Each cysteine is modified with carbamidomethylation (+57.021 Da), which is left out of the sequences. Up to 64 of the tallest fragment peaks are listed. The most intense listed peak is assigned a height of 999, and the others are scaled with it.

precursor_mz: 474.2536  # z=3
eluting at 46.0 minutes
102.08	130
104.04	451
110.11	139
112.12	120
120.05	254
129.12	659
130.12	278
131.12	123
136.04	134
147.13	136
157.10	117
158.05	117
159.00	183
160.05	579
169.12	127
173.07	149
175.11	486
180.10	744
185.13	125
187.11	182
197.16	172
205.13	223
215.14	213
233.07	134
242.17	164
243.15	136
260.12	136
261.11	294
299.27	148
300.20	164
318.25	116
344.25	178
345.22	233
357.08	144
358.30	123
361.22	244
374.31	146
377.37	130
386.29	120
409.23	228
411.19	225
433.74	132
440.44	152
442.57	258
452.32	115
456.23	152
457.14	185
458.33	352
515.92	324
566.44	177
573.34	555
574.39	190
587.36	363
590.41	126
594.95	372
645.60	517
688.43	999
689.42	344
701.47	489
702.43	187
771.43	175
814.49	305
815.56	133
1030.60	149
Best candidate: MTGTSELKVLGER (confidence 99%)
Modifications: none
Molecular formula: C59H105N17O21S
Theoretical neutral mass: 1419.7392 Da
Error: -0.1 ppm
Explained intensity: 36%
Bonds covered: 9 of 12
Protein: Microtubule-associated protein (Map4, A0A0G2JFH2)
Position in protein: 1041-1053
Taxon: Mus musculus
Order not shown by the fragments: S5-E6, V9-L10, G11-E12
Peak identities: 175.11 = y1+, 361.22 = y3+, 573.34 = y5+, 701.47 = y6+, 814.49 = y7+, 1030.60 = y9+, 515.92 = y9++, 566.44 = y10++, 594.95 = y11++, 645.60 = y12++, 233.07 = b2+, 157.10 = y1-H2O+, 456.23 = y4-H2O+, 215.14 = b2-H2O+, 205.13 = a2+, 344.25 = y9+++ or y3-NH3+, 104.04 = immonium M, 574.39 = y5+ isotope, 702.43 = y6+ isotope, 815.56 = y7+ isotope

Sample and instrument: The sample under study is from Mus musculus. Enzyme: trypsin. Fragment m/z values are accurate only to about 0.5.